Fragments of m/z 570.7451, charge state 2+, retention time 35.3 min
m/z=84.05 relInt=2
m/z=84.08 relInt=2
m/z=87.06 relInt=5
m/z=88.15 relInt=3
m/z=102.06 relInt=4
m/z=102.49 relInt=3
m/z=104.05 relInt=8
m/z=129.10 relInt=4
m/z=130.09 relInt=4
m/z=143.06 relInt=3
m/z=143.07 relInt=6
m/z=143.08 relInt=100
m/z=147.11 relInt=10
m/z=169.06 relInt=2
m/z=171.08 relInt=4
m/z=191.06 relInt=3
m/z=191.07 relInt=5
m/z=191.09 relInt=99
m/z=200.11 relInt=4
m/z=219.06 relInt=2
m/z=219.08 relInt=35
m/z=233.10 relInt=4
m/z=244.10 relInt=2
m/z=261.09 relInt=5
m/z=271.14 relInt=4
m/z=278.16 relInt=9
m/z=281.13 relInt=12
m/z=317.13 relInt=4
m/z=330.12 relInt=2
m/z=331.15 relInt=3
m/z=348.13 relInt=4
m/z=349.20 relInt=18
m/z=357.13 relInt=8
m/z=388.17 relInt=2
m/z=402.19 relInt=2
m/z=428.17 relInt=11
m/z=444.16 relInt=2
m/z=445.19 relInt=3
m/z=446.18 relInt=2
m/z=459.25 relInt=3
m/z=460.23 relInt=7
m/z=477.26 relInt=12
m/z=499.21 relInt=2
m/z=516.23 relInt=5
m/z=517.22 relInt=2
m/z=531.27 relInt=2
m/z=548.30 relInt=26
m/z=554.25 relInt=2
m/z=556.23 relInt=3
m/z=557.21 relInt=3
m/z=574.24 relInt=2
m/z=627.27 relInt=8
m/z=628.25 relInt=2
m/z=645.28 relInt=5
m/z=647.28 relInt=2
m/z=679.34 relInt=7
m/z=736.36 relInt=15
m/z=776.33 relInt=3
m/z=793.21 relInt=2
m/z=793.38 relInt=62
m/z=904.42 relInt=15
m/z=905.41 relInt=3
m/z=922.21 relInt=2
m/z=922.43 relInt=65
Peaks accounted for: 84.05 -> imm. E-H2O, 84.08 -> imm. K-NH3, 102.06 -> imm. E, 104.05 -> imm. M, 129.10 -> y1-H2O, 130.09 -> y1-NH3, 147.11 -> y1, 191.09 -> a2, 200.11 -> internal AQ, 219.08 -> b2, 233.10 -> internal ME-CO, 244.10 -> internal EGG, 261.09 -> internal ME, 271.14 -> internal AQA, 278.16 -> y2, 317.13 -> internal GGMA, 330.12 -> b3-H2O, 331.15 -> internal MAQ, 348.13 -> b3, 349.20 -> y3, 388.17 -> internal GMAQ, 402.19 -> internal MAQA, 444.16 -> b5-H2O, 459.25 -> y4-H2O, 460.23 -> y4-NH3, 477.26 -> y4, 531.27 -> y5-NH3, 548.30 -> y5, 679.34 -> y6, 736.36 -> y7, 793.38 -> y8, 904.42 -> y9-H2O, 905.41 -> y9-NH3, 922.43 -> y9
Rank 1: SMEGGMAQAMK [0.99]
Mods: none
Explained intensity: 68%
Bond coverage: 9 of 10
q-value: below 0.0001

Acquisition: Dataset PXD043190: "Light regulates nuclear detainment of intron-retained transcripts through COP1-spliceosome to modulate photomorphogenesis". The origin of the sample is Arabidopsis thaliana. Recorded for this sample: genotype: DCS1 overexpression (YFP tag); treatment: immunoprecipitation bait DCS1 (YFP tag). Cleavage enzyme: trypsin. Acquired on Orbitrap Fusion with HCD.